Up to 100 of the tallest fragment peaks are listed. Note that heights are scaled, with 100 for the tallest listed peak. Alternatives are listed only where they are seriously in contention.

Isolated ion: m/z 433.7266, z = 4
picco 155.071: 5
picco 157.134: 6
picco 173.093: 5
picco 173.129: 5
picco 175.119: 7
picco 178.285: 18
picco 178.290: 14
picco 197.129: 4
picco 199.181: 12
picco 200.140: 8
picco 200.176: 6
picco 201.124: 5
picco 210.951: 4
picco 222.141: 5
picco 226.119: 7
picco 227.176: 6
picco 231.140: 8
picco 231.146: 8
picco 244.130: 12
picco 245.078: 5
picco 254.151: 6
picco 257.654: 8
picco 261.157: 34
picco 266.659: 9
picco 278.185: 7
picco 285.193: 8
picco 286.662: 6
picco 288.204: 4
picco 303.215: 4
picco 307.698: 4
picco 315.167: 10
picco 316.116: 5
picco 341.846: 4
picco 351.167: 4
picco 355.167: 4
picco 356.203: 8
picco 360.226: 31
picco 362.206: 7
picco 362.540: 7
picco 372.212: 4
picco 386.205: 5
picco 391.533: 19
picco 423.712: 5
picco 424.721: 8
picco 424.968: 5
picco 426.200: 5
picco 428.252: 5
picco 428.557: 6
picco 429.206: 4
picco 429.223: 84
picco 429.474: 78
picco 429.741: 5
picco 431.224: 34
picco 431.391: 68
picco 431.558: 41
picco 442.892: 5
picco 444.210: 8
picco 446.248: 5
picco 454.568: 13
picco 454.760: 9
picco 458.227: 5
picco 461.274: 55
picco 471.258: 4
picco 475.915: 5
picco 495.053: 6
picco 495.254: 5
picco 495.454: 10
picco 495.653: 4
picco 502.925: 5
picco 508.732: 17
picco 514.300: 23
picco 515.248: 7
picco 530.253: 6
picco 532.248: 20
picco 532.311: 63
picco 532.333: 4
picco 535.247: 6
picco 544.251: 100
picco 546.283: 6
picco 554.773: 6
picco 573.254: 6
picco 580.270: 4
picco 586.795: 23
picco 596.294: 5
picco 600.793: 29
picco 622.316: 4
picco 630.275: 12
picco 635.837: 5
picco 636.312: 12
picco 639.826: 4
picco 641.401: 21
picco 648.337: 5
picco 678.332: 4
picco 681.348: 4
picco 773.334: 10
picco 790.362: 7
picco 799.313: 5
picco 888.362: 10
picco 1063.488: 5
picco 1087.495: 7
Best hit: AKDEADE[+14.0157]KDAIATVNK
Conf.: 85%
Alternatives: none
Modified residues: methylation on E7 | Molecular formula: C72H122N20O29 | Calculated mass: 1730.8687 Da | Intensity explained: 53% | From protein: Small ribosomal subunit protein bS1 (rpsA, P0AG69) | Organism: Escherichia coli | Observed mass: 1730.877 Da | Residues whose order the peaks leave open: A1-K2, K8-D9, N15-K16
Assigned peaks: y2 +NK at 261.16 | y3 +V at 360.23 | y4 +T at 461.27 | y4(2+) at 231.14 | y5 +A at 532.31 | y5(2+) at 266.66 | b2 +AK at 200.14 | b3 +D at 315.17 | b4 +E at 444.21 | b5 +A at 515.25 | b6 +D at 630.28 | b7 +E[+14.0157] at 773.33 | b9(2+) +KD at 508.73 | b10 +A at 1087.50 | b10(2+) at 544.25 | b11(2+) +I at 600.79 | b12(2+) +A at 636.31 | b13(3+) +T at 458.23 | y2-17 at 244.13 | y5-18 at 514.30 | y5-18(2+) at 257.65 | y12-18(2+) at 635.84 | b4-18 at 426.20 | b10-18(2+) at 535.25 | parent-18(4+) at 429.22 | parent-17(4+) at 429.47 | AT internal at 173.09 | TV-28 internal at 173.13 | TV internal at 201.12 | DE internal at 245.08 | DEA internal at 316.12 | ATVN internal at 386.21 | KDAI internal at 428.25

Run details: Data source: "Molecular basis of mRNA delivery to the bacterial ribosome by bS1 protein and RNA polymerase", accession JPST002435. The biological material was derived from Escherichia coli. Sample details: fraction: peptide SEC fraction 10. The digestion used trypsin. Fragmentation: HCD; instrument: Orbitrap Fusion Lumos.